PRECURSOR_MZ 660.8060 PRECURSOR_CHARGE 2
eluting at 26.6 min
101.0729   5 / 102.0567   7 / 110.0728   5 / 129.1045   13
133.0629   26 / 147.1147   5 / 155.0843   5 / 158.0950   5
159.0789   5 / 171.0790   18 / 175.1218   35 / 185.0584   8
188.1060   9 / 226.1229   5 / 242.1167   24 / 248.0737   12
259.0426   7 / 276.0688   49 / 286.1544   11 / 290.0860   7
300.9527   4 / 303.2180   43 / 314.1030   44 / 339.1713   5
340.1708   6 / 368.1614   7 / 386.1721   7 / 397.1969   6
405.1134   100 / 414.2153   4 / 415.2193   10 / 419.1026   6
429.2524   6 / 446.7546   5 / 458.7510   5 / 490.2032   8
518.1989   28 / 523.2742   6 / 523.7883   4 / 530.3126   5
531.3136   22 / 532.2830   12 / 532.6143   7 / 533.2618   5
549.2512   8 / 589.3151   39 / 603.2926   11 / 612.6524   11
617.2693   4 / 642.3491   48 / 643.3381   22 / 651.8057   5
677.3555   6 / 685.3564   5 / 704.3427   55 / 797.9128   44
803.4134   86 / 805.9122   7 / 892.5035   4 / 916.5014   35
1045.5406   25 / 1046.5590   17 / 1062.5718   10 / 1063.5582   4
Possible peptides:
1. DC(+57.02)EIVDGNDKR 99%
Modifications: carbamidomethylation on C2
Mass error: +15.0 ppm
Intensity explained: 55%
Backbone bonds with an ion: 8 of 10
Taxon: Brochothrix thermosphacta
Observed mass: 1319.597 Da
Assignments: immonium E (102.0567); y1-NH3 (158.0950); y1 (175.1218); a2 (248.0737); b2 (276.0688); y5-H2O²⁺ (286.1544); int C(+57.02)E (290.0860); y2 (303.2180); int VDGN (386.1721); b3 (405.1134); y8²⁺ (458.7510); a4 (490.2032); b4 (518.1989); y9²⁺ (523.2742); y5 (589.3151); y10²⁺ (603.2926); b5 (617.2693); precursor-H2O²⁺ (651.8057); y6 (704.3427); y7 (803.4134); y8 (916.5014); y9 (1045.5406)

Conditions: Conditions of this sample: material: bacterial cells; medium: meat simulation medium; time: exponential growth phase. The digesting enzyme was trypsin. The fragmentation method was HCD, and the measurements were made on Q Exactive HF-X.